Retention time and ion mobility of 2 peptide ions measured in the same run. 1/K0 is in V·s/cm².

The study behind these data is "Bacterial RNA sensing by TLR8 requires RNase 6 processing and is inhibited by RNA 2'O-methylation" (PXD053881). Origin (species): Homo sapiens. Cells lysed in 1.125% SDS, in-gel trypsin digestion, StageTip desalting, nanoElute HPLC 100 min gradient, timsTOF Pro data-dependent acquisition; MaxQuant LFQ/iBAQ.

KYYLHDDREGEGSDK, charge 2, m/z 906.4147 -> 1/K0 1.080, RT 7.0 min
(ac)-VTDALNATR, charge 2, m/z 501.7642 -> 1/K0 0.840, RT 31.6 min